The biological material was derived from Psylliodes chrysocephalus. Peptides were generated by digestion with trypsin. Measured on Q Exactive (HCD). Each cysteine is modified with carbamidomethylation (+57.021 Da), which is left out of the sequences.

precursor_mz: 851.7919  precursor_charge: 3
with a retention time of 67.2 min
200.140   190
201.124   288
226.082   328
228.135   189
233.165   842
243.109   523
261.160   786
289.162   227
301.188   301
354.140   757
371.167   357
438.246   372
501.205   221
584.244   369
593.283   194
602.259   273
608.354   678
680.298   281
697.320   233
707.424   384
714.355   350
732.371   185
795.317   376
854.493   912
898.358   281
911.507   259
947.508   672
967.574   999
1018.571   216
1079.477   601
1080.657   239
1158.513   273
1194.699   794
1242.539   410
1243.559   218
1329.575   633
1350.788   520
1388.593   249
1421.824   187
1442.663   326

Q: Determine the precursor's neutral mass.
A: 2552.354 Da, i.e. (m/z − 1.00728) × 3.

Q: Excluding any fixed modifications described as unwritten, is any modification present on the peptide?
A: Modifications to report: none.

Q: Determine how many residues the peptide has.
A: A total of 24 residues.

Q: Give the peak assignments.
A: 301.188 = y3 +GPK, 438.246 = y4 +H, 608.354 = y6 +GI, 707.424 = y7 +V, 854.493 = y8 +F, 967.574 = y9 +L, 1080.657 = y10 +I, 1194.699 = y11 +N, 1350.788 = y13 +GV, 1421.824 = y14 +A, 911.507 = y18++, 1018.571 = y20++ +TI, 243.109 = b2 +QN, 371.167 = b3 +Q, 732.371 = b6 +FTI, 226.082 = b2-NH3, 354.140 = b3-NH3, 501.205 = b4-NH3, 602.259 = b5-NH3, 714.355 = b6-H2O, 1243.559 = b12-NH3, 200.140 = int. NI-CO, 201.124 = int. IS, 228.135 = int. NI, 233.165 = int. LF-CO, 261.160 = int. LF

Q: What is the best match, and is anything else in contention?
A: QNQFTISAQNAGVNILFVGIHGPK (0.99)

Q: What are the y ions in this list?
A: y3, y4, y6, y7, y8, y9, y10, y11, y13, y14, y18 and y20.

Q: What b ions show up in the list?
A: b2, b3 and b6.

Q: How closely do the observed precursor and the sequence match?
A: That is an error of +1.5 ppm, since the calculated m/z is 851.7906.

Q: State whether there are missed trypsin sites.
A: No.